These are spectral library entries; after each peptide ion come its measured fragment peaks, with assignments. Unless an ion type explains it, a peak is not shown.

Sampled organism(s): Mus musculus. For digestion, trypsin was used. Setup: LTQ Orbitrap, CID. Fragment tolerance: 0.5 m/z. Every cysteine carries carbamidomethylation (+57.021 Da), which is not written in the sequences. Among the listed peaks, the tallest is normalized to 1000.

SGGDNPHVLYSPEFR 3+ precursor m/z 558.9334
mass = 274.9; intensity = 94; ion = y4++
mass = 318.4; intensity = 64; ion = y5++
mass = 322.3; intensity = 84; ion = y2
mass = 439.6; intensity = 129; ion = b9++
mass = 548.4; intensity = 251; ion = y4
mass = 574.5; intensity = 135; ion = y9++
mass = 623.1; intensity = 295; ion = y10++
mass = 635.4; intensity = 174; ion = y5
mass = 636.5; intensity = 95; ion = y5 isotope
mass = 677.5; intensity = 91; ion = b13++
mass = 680.1; intensity = 191; ion = y11++
mass = 737.7; intensity = 147; ion = y12++
mass = 766.1; intensity = 1000; ion = y13++
mass = 794.6; intensity = 387; ion = y14++
mass = 798.6; intensity = 159; ion = y6
mass = 799.5; intensity = 70; ion = y6 isotope
mass = 911.6; intensity = 61; ion = y7
P(correct): 99%

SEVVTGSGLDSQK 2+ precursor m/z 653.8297
mass = 316.4; intensity = 286; ion = b3
mass = 415.2; intensity = 250; ion = b4
mass = 498.4; intensity = 329; ion = b5-H2O
mass = 516.4; intensity = 370; ion = b5
mass = 555.4; intensity = 323; ion = b6-H2O
mass = 734.4; intensity = 271; ion = y7
mass = 791.5; intensity = 923; ion = y8
mass = 792.5; intensity = 301; ion = y8 isotope
mass = 892.6; intensity = 1000; ion = y9
mass = 893.6; intensity = 392; ion = y9 isotope
mass = 991.7; intensity = 453; ion = y10
mass = 992.7; intensity = 228; ion = y10 isotope
P(correct): 99%

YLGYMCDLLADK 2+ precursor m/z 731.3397
mass = 249.2; intensity = 216; ion = a2
mass = 277.4; intensity = 143; ion = b2
mass = 333.4; intensity = 91; ion = y3
mass = 334.2; intensity = 265; ion = b3
mass = 469.3; intensity = 182; ion = a4
mass = 483.4; intensity = 109; ion = y8++
mass = 497.4; intensity = 117; ion = b4
mass = 628.4; intensity = 86; ion = b5
mass = 650.1; intensity = 183; ion = y11++
mass = 674.6; intensity = 181; ion = y6
mass = 722.4; intensity = 201; ion = prec-H2O++
mass = 817.5; intensity = 93; ion = y7-NH3
mass = 834.6; intensity = 646; ion = y7
mass = 835.5; intensity = 257; ion = y7 isotope
mass = 965.5; intensity = 1000; ion = y8
mass = 966.7; intensity = 434; ion = y8 isotope
mass = 1016.6; intensity = 117; ion = b8
mass = 1128.7; intensity = 183; ion = y9
mass = 1129.6; intensity = 227; ion = b9
mass = 1130.6; intensity = 169; ion = b9 isotope
mass = 1185.6; intensity = 937; ion = y10
mass = 1200.7; intensity = 156; ion = b10
mass = 1315.7; intensity = 148; ion = b11
P(correct): 99%